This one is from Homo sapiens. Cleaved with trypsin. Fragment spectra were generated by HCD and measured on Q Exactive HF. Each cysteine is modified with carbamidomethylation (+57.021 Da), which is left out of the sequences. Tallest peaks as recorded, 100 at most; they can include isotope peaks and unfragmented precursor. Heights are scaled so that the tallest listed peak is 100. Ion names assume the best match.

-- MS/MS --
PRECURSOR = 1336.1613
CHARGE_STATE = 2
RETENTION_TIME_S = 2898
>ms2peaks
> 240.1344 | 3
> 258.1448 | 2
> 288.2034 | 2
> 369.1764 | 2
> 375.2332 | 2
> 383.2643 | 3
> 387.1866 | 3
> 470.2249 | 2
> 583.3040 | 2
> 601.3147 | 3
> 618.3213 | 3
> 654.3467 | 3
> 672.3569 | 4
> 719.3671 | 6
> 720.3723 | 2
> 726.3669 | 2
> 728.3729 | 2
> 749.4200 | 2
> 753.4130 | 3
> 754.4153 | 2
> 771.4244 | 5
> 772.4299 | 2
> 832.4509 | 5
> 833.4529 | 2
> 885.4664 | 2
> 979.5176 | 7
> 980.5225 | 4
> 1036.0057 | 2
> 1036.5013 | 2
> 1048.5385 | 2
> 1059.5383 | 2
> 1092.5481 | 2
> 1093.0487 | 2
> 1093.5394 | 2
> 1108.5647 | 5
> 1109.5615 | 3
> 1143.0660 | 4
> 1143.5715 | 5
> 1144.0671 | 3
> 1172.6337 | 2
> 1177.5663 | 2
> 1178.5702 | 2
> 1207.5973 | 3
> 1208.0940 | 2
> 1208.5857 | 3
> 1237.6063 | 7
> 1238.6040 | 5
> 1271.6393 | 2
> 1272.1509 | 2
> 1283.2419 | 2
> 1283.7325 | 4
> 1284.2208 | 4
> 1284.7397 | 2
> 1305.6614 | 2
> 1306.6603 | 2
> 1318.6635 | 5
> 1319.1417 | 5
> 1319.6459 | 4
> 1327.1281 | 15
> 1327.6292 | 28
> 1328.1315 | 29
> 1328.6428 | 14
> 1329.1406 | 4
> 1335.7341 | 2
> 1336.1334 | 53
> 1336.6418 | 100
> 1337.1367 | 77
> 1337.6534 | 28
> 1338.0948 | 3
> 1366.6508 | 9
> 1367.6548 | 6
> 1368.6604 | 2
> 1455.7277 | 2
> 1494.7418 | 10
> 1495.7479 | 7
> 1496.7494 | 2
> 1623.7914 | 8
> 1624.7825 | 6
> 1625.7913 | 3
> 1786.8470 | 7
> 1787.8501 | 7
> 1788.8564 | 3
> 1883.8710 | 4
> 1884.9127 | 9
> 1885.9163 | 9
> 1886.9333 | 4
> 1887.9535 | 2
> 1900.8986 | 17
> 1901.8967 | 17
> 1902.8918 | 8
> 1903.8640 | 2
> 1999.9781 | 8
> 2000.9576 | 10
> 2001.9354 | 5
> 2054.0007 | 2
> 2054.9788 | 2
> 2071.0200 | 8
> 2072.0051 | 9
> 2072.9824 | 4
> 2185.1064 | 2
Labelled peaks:
240.1344  b2-H2O
258.1448  b2
369.1764  b3-H2O
375.2332  y3
387.1866  b3
470.2249  b4-H2O
583.3040  b5-H2O
601.3147  b5
618.3213  y5
654.3467  b6-H2O
672.3569  b6
719.3671  y6
720.3723  y6 M+1
753.4130  b7-H2O
754.4153  b7-H2O M+1
771.4244  b7
772.4299  b7 M+1
832.4509  y7
833.4529  y7 M+1
885.4664  b8
979.5176  y8
980.5225  y8 M+1
1036.0057  y17²⁺
1036.5013  y17²⁺ M+1
1048.5385  b9
1092.5481  y18²⁺
1093.0487  y18²⁺ M+1
1108.5647  y9
1109.5615  y9 M+1
1143.0660  y19²⁺
1143.5715  y19²⁺ M+1
1144.0671  y19²⁺ M+2
1177.5663  b10
1178.5702  b10 M+1
1207.5973  y20²⁺
1208.0940  y20²⁺ M+1
1208.5857  y20²⁺ M+2
1237.6063  y10
1238.6040  y10 M+1
1271.6393  y21²⁺
1272.1509  y21²⁺ M+1
1305.6614  b11
1306.6603  b11 M+1
1327.1281  p-H2O²⁺
1327.6292  p-NH3²⁺
1328.1315  p-NH3²⁺ M+1
1328.6428  p-NH3²⁺ M+2
1329.1406  p-NH3²⁺ M+3
1366.6508  y11
1367.6548  y11 M+1
1368.6604  y11 M+2
1494.7418  y12
1495.7479  y12 M+1
1496.7494  y12 M+2
1623.7914  y13
1624.7825  y13 M+1
1625.7913  y13 M+2
1786.8470  y14
1787.8501  y14 M+1
1788.8564  y14 M+2
1883.8710  y15-NH3
1900.8986  y15
1901.8967  y15 M+1
1902.8918  y15 M+2
1999.9781  y16
2054.0007  b17
2071.0200  y17
Peptide: EKETLAVNYEKEEEFLTNELSR
Posterior probability: 99%
Precursor error: +2.1 ppm | Backbone bonds with an ion: 18 of 21 | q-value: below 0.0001 | Protein match: Coiled-coil domain-containing protein 6 (CCDC6, Q16204) | Measured neutral mass: 2670.308 Da | Residues the ladder does not order: N18-E19, L20-R22